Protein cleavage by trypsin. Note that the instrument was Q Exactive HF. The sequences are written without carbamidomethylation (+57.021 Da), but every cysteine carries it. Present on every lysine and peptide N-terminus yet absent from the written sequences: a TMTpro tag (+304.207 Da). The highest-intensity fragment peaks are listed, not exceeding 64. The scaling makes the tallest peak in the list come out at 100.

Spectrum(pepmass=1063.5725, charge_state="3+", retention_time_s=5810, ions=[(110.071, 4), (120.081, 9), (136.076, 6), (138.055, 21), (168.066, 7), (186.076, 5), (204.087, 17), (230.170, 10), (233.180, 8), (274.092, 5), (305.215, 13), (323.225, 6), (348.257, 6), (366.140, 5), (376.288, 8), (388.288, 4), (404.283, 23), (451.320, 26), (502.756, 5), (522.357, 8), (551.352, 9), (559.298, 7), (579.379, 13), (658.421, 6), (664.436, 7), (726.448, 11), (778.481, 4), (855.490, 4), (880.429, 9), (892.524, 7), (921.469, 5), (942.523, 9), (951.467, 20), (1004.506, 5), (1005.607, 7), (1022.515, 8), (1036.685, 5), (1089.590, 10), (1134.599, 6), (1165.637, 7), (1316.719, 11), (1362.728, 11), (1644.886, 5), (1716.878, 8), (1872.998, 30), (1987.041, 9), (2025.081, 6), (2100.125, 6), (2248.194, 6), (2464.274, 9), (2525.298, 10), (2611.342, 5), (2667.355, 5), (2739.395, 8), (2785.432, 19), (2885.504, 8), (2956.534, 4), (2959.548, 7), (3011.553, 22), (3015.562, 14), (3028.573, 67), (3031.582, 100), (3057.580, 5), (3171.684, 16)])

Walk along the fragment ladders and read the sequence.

A neutral mass of 3187.696 Da follows from the precursor at m/z 1063.5725 with charge 3+.

y series | from C-terminus | start H2O + H+ (19.018):
y1 451.320: +432.302 = K(+304.21)
y2 522.357: +71.037 = A
y3 579.379: +57.022 = G
y4 726.448: +147.069 = F
y5 855.490: +129.042 = E
y6 942.523: +87.033 = S
y7 1089.590: +147.067 = F
y9 1316.719: +227.129 = a mass that would fit A + R, or L/I + N, or Q + V
y? 2525.298: +1208.579 = a gap (residues unknown)
y? 2785.432: +260.134 = a mass that would fit F + L/I, or L/I + M(+15.99), or P + Y
Taking the last y ion from MH+ leaves 403.27 = V with the terminal +304.21

Stepping through the b ions from the N-terminus, beginning from a proton (1.007):
b1 404.283: +403.276 = V with the terminal +304.21
b2 551.352: +147.069 = F
b3 664.436: +113.084 = L/I
b4 778.481: +114.045 = N
b5 892.524: +114.043 = N
b6 1005.607: +113.083 = L/I
b7 1165.637: +160.030 = C(+57.02)
b? 1644.886: +479.249 = a gap (residues unknown)
b? 1872.998: +228.112 = a mass that would fit D + L/I, or E + V, or M + P
b? 1987.041: +114.043 = N
b? 2100.125: +113.084 = L/I
b? 2667.355: +567.230 = a gap (residues unknown)
Last b ion to MH+ minus water: 503.34 = a mass that would fit A + K(+304.21)

From these steps alone: VFLNNLC<gap 479.249><gap 228.112>NLFSEFGAK. Mass does not tell L from I, so L stands for either.

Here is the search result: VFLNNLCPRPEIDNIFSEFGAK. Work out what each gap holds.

479.249 Da is PRPE, whose residues add up to 479.249.
228.112 Da is ID, whose residues add up to 228.111.
Total: 3187.699 Da calculated, 3187.696 Da from the precursor.

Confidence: 0.99
Annotated peaks: 1872.998 [b(13)], 451.320 [y(1)], 404.283 [b(1)], 2785.432 [y(21)], 579.379 [y(3)], 305.215 [cleaved tag], 726.448 [y(4)], 1316.719 [y(9)], 2525.298 [y(19)], 1089.590 [y(7)], 1987.041 [b(14)], 120.081 [imm(F)], 942.523 [y(6)], 551.352 [b(2)], 522.357 [y(2)], 376.288 [a(1)], 664.436 [b(3)], 1165.637 [b(7)], 1005.607 [b(6)], 892.524 [b(5)], 2100.125 [b(15)], 2667.355 [b(20)], 1644.886 [b(11)], 778.481 [b(4)], 855.490 [y(5)]